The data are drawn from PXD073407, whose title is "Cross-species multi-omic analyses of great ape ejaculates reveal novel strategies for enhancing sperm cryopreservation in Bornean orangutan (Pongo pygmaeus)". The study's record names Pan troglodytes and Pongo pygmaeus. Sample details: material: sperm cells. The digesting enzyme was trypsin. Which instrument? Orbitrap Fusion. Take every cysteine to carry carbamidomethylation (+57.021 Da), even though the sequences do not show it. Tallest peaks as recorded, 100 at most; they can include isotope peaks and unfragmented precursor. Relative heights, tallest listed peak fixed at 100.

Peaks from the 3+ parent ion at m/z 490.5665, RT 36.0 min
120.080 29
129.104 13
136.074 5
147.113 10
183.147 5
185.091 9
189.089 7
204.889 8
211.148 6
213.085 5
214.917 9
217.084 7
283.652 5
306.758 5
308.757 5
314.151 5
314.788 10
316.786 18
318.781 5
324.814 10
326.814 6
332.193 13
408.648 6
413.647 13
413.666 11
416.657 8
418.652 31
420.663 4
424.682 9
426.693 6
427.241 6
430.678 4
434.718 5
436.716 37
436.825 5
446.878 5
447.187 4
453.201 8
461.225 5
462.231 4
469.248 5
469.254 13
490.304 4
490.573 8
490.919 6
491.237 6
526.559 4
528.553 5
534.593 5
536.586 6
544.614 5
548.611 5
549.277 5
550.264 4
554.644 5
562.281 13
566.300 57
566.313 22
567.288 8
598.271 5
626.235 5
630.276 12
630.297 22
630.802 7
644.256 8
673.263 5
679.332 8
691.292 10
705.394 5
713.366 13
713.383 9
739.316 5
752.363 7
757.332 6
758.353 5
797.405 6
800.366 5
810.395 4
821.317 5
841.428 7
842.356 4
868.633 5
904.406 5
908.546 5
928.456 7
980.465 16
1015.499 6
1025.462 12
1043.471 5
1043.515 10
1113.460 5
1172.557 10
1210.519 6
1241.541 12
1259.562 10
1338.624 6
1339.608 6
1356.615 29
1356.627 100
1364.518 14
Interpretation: LPS(fo)ESSQFPHGQK (55%) / LPSES(fo)SQFPHGQK (25%)
Measured neutral mass: 1468.678 Da
Fragment annotation (first sequence): 120.080 -> F immonium, 147.113 -> y1, 183.147 -> a2, 211.148 -> b2, 283.652 -> y5 2+, 332.193 -> y3, 469.254 -> y4, 490.573 -> p 3+, 549.277 -> y5-NH3, 566.300 -> y5, 598.271 -> b11 2+, 630.276 -> y11 2+, 713.366 -> y6, 739.316 -> b7-H2O, 757.332 -> b7, 841.428 -> y7, 904.406 -> b8, 928.456 -> y8, 1015.499 -> y9, 1241.541 -> y11-H2O, 1259.562 -> y11, 1338.624 -> y12-H2O, 1339.608 -> y12-NH3, 1356.615 -> y12